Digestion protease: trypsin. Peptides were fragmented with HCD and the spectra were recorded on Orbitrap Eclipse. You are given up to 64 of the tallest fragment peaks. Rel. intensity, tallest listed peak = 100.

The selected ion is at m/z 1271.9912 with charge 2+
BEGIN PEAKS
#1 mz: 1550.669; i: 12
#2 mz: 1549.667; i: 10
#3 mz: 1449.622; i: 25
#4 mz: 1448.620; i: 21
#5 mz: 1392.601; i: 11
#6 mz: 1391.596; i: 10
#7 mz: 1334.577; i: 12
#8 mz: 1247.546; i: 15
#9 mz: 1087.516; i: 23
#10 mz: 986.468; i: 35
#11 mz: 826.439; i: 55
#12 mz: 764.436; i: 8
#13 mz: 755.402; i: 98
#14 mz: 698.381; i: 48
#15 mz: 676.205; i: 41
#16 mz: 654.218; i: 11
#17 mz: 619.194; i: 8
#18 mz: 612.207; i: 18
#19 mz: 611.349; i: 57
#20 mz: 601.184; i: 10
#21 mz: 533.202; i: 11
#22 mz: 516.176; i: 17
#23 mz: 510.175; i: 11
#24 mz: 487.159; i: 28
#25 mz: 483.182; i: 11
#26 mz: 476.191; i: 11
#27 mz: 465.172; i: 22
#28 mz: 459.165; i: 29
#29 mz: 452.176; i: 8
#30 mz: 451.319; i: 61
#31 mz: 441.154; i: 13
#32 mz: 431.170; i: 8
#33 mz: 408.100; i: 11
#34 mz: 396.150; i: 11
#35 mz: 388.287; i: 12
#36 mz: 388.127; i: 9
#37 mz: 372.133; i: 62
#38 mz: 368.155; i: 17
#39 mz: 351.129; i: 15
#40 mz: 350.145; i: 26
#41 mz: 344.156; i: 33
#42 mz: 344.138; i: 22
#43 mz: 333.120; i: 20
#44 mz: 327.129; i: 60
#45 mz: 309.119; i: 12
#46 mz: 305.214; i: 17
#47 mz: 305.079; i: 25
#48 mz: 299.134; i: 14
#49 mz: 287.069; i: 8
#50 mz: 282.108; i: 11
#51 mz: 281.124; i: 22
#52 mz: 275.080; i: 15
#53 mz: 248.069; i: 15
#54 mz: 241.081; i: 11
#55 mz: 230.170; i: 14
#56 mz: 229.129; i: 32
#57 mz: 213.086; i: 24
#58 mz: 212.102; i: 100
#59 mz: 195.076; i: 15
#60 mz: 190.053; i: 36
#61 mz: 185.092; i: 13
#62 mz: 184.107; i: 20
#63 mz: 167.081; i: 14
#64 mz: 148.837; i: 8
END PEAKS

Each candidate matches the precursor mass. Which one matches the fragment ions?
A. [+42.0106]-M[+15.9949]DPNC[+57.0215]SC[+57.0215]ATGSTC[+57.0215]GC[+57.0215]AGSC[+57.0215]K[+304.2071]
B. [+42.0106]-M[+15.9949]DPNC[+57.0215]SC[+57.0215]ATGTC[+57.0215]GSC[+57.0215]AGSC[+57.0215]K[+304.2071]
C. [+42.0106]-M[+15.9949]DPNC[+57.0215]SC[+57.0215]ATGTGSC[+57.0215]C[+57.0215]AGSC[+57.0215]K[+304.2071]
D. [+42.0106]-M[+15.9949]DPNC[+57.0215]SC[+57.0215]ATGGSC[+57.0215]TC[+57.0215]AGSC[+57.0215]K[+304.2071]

D ([+42.0106]-M[+15.9949]DPNC[+57.0215]SC[+57.0215]ATGGSC[+57.0215]TC[+57.0215]AGSC[+57.0215]K[+304.2071]). For the b and y ions, the match counts are 13 for A, 13 for B, 13 for C and 16 for D.

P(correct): 99%
Fragment matches: 190.053 is b1 | 241.081 is b2-64 | 287.069 is b2-18 | 305.079 is b2 | 305.214 is tag ion | 327.129 is DPN internal | 333.120 is C[+57.0215]AT internal | 372.133 is PNC[+57.0215] internal | 408.100 is C[+57.0215]SC[+57.0215] internal | 451.319 is y1 | 452.176 is b4-64 | 459.165 is PNC[+57.0215]S internal | 487.159 is DPNC[+57.0215] internal | 516.176 is b4 | 611.349 is y2 | 612.207 is b5-64 | 619.194 is PNC[+57.0215]SC[+57.0215] internal | 676.205 is b5 | 698.381 is y3 | 755.402 is y4 | 826.439 is y5 | 986.468 is y6 | 1087.516 is y7 | 1247.546 is y8 | 1334.577 is y9 | 1391.596 is y10 | 1392.601 is y10 M+1 | 1448.620 is y11 | 1449.622 is y11 M+1 | 1549.667 is y12 | 1550.669 is y12 M+1